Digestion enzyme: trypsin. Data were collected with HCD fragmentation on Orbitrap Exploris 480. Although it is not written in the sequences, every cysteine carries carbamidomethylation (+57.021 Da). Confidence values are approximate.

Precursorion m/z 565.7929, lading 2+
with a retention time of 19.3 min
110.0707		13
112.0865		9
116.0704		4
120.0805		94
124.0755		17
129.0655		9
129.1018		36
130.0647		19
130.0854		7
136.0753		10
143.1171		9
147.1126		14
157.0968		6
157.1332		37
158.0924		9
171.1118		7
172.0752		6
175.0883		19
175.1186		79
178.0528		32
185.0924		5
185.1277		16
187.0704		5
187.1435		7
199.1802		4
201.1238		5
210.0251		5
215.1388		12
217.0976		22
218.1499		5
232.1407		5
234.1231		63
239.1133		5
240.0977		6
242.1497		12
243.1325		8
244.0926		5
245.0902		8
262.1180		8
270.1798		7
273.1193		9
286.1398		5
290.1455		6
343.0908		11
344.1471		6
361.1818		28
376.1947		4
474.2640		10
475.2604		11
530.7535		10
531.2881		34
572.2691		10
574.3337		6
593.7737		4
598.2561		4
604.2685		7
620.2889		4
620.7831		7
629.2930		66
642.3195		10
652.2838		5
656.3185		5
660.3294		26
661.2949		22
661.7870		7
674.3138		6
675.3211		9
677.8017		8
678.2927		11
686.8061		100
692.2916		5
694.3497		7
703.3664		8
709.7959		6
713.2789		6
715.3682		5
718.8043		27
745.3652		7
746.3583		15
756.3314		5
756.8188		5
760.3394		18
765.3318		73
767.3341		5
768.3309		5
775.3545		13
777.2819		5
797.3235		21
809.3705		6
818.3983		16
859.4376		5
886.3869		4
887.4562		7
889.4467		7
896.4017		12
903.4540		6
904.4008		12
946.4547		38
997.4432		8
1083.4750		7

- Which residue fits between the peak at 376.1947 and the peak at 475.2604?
  The difference is 99.0657, which corresponds to valine (V), residue mass 99.0684.

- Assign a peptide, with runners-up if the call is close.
  ALGADEVVNSR
Probability correct: 99%
Runners-up: nothing close

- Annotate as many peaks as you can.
  175.1186 → y1
946.4547 → y9
157.1332 → a2
185.1277 → b2
818.3983 → y7
242.1497 → b3
475.2604 → y4
112.0865 → imm(R-NH3)
158.0924 → y1-NH3
703.3664 → y6
889.4467 → y8
574.3337 → y5
656.3185 → b7
376.1947 → y3
Another precursor seems to contribute: NFDNM(ox)REDEGLADR [z=3] - b2 262.1180, y2 290.1455, y3 361.1818, y4 474.2640, y5 531.2881, y6 660.3294, y7 775.3545, y8 904.4008